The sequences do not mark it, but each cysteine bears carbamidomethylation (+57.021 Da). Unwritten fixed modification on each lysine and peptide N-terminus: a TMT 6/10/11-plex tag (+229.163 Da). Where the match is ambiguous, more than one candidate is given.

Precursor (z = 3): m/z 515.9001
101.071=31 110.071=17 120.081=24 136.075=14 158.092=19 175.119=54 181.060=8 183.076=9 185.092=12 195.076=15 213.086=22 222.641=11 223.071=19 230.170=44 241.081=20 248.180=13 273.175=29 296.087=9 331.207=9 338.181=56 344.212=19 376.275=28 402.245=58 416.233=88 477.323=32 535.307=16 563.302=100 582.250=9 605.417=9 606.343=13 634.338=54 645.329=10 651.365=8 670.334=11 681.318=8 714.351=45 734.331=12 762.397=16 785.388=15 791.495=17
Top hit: NM(+15.99)QDMVEDYR (98%)
Modifications: oxidation on M2; Precursor mass error: -1.1 ppm; Intensity explained: 28%; Bonds covered: 6 of 9; Taxon: Homo sapiens
Matched peaks: 175.12 -> y1 | 338.18 -> y2 | 582.25 -> y4 | 681.32 -> y5 | 344.21 -> b1 | 734.33 -> b4 | 158.09 -> y1-NH3 | 670.33 -> b4-CH4SO | 101.07 -> imm Q | 136.08 -> imm Y | 230.17 -> tag ion

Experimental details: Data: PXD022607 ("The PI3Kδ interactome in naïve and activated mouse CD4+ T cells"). The sample material stems from Mus musculus. The sample: material: CD4+ T cell blasts; extract: streptavidin affinity purification; mixed: p110δ-AviTag vs control pull-down, unstimulated vs TCR-stimulated. Peptides were produced with trypsin as the protease. Setup: Q Exactive Plus, HCD.